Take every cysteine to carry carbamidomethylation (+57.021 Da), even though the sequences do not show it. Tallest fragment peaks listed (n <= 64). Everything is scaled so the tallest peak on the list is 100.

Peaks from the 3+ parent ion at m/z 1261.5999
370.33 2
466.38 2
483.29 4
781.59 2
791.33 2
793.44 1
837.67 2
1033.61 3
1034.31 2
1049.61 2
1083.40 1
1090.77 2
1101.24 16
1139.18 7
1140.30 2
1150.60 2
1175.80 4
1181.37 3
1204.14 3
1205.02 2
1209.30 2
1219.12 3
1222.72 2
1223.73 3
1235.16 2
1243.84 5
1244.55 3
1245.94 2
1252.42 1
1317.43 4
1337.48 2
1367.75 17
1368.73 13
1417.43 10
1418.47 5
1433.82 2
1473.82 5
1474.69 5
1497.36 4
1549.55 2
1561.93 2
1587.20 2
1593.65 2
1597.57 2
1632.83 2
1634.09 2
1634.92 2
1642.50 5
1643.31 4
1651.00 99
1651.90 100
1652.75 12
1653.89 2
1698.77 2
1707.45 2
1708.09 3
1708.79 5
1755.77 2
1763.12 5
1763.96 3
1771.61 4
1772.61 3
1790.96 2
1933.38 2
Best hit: LQQIPQEIVTLNEDDDEQLSHDSSSAVATTNEAGK 0.90
Chemical formula: C156H252N44O65
Theoretical neutral mass: 3781.7766 Da
Mass error: +0.3 ppm
Share of listed intensity explained: 46%
Protein's organism: Magallana gigas
Measured neutral mass: 3781.778 Da
Order taken from the database: L1-Q2, P5-E7, L11-E13, D14-S20, S23-K35
Interpreted peaks: b(4)-17 (466.38), b(4) (483.29), b(9) (1049.61), y(31)(3+) (1101.24), y(22)(2+) (1139.18), b(10) (1150.60), y(33)(3+) (1181.37), y(13) (1222.72), b(21)(2+) (1223.73), y(25)(2+) (1317.43), y(14) (1337.48), y(26)(2+) (1367.75), y(27)(2+) (1417.43), y(28)(2+) (1473.82), y(15) (1474.69), y(31)(2+) (1651.00), y(32)(2+) (1707.45), a(15) (1708.79), y(33)(2+) (1771.61)

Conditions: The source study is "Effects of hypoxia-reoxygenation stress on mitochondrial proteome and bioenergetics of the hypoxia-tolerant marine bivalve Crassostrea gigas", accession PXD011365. The analysed material came from Magallana gigas. Experimental condition: material: gill mitochondria; extract: phosphoprotein-enriched mitochondrial proteins. The protease used was trypsin. Expect fragment mass errors of up to 0.5 m/z.